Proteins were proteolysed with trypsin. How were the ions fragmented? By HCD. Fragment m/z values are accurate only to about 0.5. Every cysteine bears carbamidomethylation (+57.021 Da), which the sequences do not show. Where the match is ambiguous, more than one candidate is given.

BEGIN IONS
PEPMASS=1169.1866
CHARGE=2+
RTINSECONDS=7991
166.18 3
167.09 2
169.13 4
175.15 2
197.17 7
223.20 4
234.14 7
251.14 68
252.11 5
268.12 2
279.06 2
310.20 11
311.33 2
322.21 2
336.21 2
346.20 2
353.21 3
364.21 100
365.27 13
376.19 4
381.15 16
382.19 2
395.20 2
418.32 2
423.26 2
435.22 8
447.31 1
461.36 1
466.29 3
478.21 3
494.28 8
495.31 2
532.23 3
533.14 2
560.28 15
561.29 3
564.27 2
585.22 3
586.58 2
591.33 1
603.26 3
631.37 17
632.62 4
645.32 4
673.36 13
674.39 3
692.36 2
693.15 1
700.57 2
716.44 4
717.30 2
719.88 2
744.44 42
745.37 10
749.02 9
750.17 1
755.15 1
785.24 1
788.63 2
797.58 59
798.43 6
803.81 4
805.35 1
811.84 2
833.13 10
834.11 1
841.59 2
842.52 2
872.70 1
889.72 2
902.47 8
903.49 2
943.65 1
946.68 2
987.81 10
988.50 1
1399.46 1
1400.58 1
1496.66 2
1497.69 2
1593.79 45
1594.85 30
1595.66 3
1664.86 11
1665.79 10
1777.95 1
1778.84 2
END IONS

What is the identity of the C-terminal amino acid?
R, that is, arginine.

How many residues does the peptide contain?
The peptide has 21 residues.

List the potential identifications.
LHIPVIAPPPSLAEPLKELFR
Posterior probability: 99%
Not ruled out: nothing close

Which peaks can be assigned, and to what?
mz,ion
175.15,y1
223.20,a2
251.14,b2
322.21,y2
336.21,a3
346.20,b3-18
364.21,b3
365.27,b3+i
435.22,y3
532.23,a5
560.28,b5
561.29,b5+i
564.27,y4
645.32,a6
673.36,b6
692.36,y5
716.44,a7
744.44,b7
745.37,b7+i
749.02,y13^2
797.58,y14^2
833.13,y15^2
841.59,b8
842.52,b8+i
902.47,y7
903.49,y7+i
987.81,y18^2
1593.79,y14
1594.85,y14+i
1664.86,y15
1665.79,y15+i

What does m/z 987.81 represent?
Ion: y18^2. m/z: 987.81. Corresponds to the last 18 residues (PVIAPPPSLAEPLKELFR), charge 2+.

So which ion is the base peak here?
The peak at m/z 364.21 is assigned to b3, which represents the first 3 residues (LHI), charge 1+.

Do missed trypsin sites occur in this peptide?
Cleavage was missed after K17, for a total of 1.

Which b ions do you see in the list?
b2, b3, b5, b6, b7 and b8.